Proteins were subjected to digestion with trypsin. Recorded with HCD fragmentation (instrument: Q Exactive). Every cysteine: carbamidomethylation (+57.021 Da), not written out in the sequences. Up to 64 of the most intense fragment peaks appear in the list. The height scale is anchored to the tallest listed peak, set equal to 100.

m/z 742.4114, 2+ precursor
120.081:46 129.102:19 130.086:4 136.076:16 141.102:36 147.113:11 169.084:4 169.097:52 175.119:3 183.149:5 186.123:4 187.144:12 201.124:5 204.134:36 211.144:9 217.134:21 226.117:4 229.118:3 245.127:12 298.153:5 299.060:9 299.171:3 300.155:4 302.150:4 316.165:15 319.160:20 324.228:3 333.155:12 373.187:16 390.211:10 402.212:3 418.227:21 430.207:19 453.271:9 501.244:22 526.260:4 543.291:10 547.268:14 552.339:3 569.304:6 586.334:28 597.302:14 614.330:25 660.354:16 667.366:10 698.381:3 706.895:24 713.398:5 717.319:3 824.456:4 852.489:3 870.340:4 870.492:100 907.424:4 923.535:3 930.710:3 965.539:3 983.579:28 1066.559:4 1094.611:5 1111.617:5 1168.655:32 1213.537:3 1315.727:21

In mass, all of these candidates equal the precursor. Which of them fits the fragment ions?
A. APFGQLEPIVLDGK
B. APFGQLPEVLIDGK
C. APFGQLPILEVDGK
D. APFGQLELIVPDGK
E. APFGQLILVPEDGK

Best fit: C
Series b and y, matched ions: 14 for A, 14 for B, 18 for C, 14 for D and 14 for E.

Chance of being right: 99%
Assignments: 147.113 = y1 | 204.134 = y2 | 319.160 = y3 | 418.227 = y4 | 547.268 = y5 | 660.354 = y6 | 870.492 = y8 | 983.579 = y9 | 1111.617 = y10 | 1168.655 = y11 | 1315.727 = y12 | 706.895 = y13 2+ | 169.097 = b2 | 316.165 = b3 | 373.187 = b4 | 501.244 = b5 | 614.330 = b6 | 824.456 = b8 | 129.102 = y1-H2O | 130.086 = y1-NH3 | 186.123 = y2-H2O | 852.489 = y8-H2O | 1094.611 = y10-NH3 | 698.381 = y13-NH3 2+ | 298.153 = b3-H2O | 597.302 = b6-NH3 | 141.102 = a2 | 586.334 = a6 | 183.149 = int LP-CO | 201.124 = int EV-CO | 211.144 = int LP | 217.134 = int PF-CO | 229.118 = int EV | 245.127 = int PF | 299.171 = int GQL | 302.150 = int PFG | 324.228 = int LPI | 333.155 = int FGQ | 430.207 = int PFGQ | 453.271 = int PILE | 543.291 = int PFGQL | 552.339 = int PILEV | 667.366 = int PILEVD | 120.081 = F immonium